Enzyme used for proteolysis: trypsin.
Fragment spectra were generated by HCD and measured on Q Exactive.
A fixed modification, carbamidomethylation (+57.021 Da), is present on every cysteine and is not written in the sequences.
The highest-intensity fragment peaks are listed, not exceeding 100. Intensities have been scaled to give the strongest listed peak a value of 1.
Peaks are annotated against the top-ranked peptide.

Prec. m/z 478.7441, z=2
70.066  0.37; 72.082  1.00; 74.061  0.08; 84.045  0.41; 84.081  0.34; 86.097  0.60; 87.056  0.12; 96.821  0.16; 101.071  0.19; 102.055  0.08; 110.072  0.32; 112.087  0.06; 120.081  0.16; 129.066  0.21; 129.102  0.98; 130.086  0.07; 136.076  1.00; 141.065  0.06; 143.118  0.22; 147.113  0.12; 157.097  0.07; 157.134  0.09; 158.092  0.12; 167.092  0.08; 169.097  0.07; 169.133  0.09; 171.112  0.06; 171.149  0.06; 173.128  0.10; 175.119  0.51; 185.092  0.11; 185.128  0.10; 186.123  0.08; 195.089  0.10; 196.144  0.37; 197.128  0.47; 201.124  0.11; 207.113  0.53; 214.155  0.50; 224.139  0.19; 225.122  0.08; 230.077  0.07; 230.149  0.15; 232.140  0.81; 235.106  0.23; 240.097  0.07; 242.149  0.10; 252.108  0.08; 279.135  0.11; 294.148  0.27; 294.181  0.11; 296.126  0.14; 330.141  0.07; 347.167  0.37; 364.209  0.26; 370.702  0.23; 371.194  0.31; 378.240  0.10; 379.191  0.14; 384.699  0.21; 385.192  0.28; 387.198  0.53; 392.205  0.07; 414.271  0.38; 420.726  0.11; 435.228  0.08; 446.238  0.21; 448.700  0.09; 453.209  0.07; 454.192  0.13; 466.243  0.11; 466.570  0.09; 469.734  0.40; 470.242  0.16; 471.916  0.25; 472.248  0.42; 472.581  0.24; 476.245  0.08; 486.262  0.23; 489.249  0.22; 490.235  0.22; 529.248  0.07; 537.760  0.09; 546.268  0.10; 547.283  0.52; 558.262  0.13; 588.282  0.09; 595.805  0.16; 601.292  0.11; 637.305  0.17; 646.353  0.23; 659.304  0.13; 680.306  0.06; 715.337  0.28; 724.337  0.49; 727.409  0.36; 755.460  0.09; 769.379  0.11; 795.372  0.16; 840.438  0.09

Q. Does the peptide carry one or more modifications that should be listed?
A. No.

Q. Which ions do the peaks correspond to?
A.
ion	m/z
y1 +R	175.119
y3 +PD	387.198
y4 +V	486.262
y5 +D	601.292
y6 +N	715.337
b2 +QI	242.149
y1-NH3	158.092
b2-H2O	224.139
b2-NH3	225.122
b4-H2O	453.209
b4-NH3	454.192
a1	101.071
a2	214.155
precursor-H2O²⁺	469.734
immonium P	70.066
immonium V	72.082
immonium Q-NH3	84.045
immonium L/I	86.097
immonium N	87.056
immonium R-NH3	112.087

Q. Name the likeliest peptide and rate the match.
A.
1. QINDVPDR (prob. 99%)

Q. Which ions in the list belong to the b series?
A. b2.

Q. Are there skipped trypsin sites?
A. Missed cleavages: none.